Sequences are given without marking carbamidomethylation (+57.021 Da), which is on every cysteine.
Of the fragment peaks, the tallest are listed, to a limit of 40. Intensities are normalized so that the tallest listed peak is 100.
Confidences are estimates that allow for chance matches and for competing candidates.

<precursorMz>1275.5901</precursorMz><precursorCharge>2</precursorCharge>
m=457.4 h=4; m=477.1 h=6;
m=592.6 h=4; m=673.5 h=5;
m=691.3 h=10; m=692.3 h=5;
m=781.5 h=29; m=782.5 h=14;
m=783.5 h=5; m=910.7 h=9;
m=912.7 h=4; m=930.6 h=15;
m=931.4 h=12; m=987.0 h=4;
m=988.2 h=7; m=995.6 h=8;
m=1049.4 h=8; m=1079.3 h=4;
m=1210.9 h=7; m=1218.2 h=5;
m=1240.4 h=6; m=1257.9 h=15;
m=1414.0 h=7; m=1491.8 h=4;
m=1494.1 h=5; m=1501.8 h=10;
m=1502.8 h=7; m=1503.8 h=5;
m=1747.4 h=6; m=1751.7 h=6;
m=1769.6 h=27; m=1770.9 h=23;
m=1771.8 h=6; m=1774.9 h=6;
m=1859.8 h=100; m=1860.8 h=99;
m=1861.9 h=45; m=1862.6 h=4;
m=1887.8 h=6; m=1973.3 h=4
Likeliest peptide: DTVDFIPNFDESEMEPEVLPAR
How sure: 90%
Theoretical neutral mass: 2549.1632 Da; Mass error: +1.0 ppm; Bonds covered: 7 of 21; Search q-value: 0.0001; Protein: DNA gyrase subunit A (gyrA, A0AAC9QRL4); Protein positions: 143-164; Taxon: Eubacterium limosum; Precursor neutral mass: 2549.166 Da; Residues whose order the peaks leave open: T2-F5, P7-F9, D10-E11, S12-M14, P16-R22
Fragment assignments: 1859.8 [y16], 1860.8 [y16 isotope], 781.5 [y7], 1769.6 [b15], 930.6 [y16++], 1257.9 [y11], 782.5 [y7 isotope], 1501.8 [y13], 691.3 [b6], 910.7 [y8], 1049.4 [b9], 1502.8 [y13 isotope], 1751.7 [b15-H2O], 1218.2 [y21++], 692.3 [b6 isotope], 673.5 [b6-H2O], 1491.8 [b13-H2O], 987.0 [y17++]

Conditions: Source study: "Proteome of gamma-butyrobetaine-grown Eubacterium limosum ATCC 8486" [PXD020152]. The biological material was derived from Eubacterium limosum. Conditions of this sample: strain: ATCC 8486; genome: CP019962.1; material: cells; treatment: gamma-butyrobetaine as growth substrate; dose: 50 mM; medium: defined anaerobic low salt medium. Cleaved with trypsin. What were the spectra measured on? Orbitrap Fusion. Expect fragment mass errors of up to 0.5 m/z.